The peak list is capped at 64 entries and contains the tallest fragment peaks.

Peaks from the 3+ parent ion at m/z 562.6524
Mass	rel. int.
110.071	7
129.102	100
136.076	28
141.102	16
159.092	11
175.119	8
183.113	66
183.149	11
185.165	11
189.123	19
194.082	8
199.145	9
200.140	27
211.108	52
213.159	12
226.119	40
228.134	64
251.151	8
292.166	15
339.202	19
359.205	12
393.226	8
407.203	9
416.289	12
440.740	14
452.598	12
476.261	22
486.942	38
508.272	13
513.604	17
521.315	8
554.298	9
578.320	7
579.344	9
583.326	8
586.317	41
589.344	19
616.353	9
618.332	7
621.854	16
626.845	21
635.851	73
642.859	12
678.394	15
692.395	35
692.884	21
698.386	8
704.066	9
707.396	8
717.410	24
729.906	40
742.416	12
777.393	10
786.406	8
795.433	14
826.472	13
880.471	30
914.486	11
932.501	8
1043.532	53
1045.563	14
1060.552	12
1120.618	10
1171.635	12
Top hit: LNPQIHLQYYKVLG
Match confidence: 90%
PTMs: none
Molecular formula: C80H124N20O20
Mass error: +3.1 ppm
Share of listed intensity explained: 30%
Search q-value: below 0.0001
Protein match: Small ribosomal subunit protein bS6 (rpsF, B2UL25)
Residues: 81-94
Residues whose order the peaks leave open: L1-N2, P3-I5, H6-Q8, K11-V12, L13-G14
Labelled peaks: y(2) +LG 189.123 | y(4) +KV 416.289 | y(5) +Y 579.344 | y(6) +Y 742.416 | y(9) +HLQ 1120.618 | y(12)²⁺ +PQI 729.906 | y(12)³⁺ 486.942 | b(2) +LN 228.134 | b(9)²⁺ 554.298 | b(2)-NH3 211.108 | a(2) 200.140 | internal PQI 339.202 | internal PQIH 476.261 | internal PQIHL 589.344 | immonium H 110.071 | immonium Y 136.076

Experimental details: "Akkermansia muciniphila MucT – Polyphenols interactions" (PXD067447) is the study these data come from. Taxon: Akkermansia muciniphila ATCC BAA-835. Recorded for this sample: strain: MucT (ATCC BAA-835); material: cells; medium: basal medium; treatment: vehicle control; time: 21 h. The digest was prepared with trypsin. Spectra were acquired by HCD fragmentation; the instrument was Orbitrap Exploris 480.